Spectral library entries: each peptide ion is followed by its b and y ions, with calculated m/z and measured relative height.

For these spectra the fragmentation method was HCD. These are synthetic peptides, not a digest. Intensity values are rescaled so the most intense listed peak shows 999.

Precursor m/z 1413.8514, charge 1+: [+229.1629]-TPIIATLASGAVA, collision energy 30
189.123 / 20 (y(2))
331.218 / 669 (b(1))
541.355 / 679 (b(3))
654.439 / 919 (b(4))
725.476 / 909 (b(5))
826.524 / 989 (b(6))
939.608 / 809 (b(7))
1010.645 / 999 (b(8))
1083.641 / 40 (y(12))
1097.677 / 410 (b(9))
1154.698 / 270 (b(10))
1225.735 / 669 (b(11))
1324.804 / 400 (b(12))

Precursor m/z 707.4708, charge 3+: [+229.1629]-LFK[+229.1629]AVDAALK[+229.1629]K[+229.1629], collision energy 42
343.254 / 539 (b(1))
376.276 / 999 (y(1))
459.331 / 80 (y(4) 2+)
459.812 / 160 (b(4) 2+)
490.323 / 190 (b(2))
494.850 / 390 (y(5) 2+)
509.347 / 80 (b(5) 2+)
566.860 / 460 (b(6) 2+)
602.379 / 140 (b(7) 2+)
637.416 / 90 (y(8) 2+)
637.897 / 130 (b(8) 2+)
733.534 / 190 (y(2))
816.045 / 90 (y(9) 2+)
846.618 / 130 (y(3))
847.581 / 240 (b(3))
873.068 / 130 (b(10) 2+)
889.579 / 130 (y(10) 2+)
918.618 / 110 (b(4))
988.692 / 260 (y(5))
1103.719 / 130 (y(6))
1132.713 / 360 (b(6))
1203.750 / 80 (b(7))
1273.824 / 100 (y(8))

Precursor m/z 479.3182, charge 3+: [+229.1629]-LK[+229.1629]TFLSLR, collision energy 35
175.119 / 829 (y(1))
288.203 / 50 (y(2))
343.254 / 120 (b(1))
350.760 / 110 (b(2) 2+)
375.235 / 70 (y(3))
401.284 / 240 (b(3) 2+)
474.818 / 599 (b(4) 2+)
488.319 / 130 (y(4))
531.360 / 589 (b(5) 2+)
547.350 / 270 (y(7) 2+)
574.876 / 999 (b(6) 2+)
631.418 / 310 (b(7) 2+)
635.388 / 120 (y(5))
736.435 / 160 (y(6))
948.628 / 20 (b(4))
1061.712 / 20 (b(5))
1148.744 / 30 (b(6))

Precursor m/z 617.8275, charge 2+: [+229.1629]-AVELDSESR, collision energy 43
175.119 / 450 (y(1))
262.151 / 999 (y(2))
301.207 / 559 (b(1))
391.194 / 30 (y(3))
400.276 / 320 (b(2))
478.226 / 839 (y(4))
529.318 / 579 (b(3))
593.253 / 60 (y(5))
642.402 / 180 (b(4))
706.337 / 130 (y(6))
757.429 / 470 (b(5))
835.379 / 60 (y(7))
844.461 / 120 (b(6))
934.448 / 70 (y(8))
973.504 / 60 (b(7))

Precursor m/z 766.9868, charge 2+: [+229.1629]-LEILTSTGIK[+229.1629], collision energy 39
343.254 / 460 (b(1))
376.276 / 659 (y(1))
472.297 / 999 (b(2))
489.360 / 100 (y(2))
546.381 / 240 (y(3))
585.381 / 440 (b(3))
647.429 / 140 (y(4))
698.465 / 280 (b(4))
734.461 / 200 (y(5))
799.513 / 130 (b(5))
835.509 / 250 (y(6))
886.545 / 50 (b(6))
948.593 / 190 (y(7))
987.592 / 30 (b(7))
1044.614 / 80 (b(8))
1061.677 / 100 (y(8))
1157.698 / 60 (b(9))
1190.719 / 110 (y(9))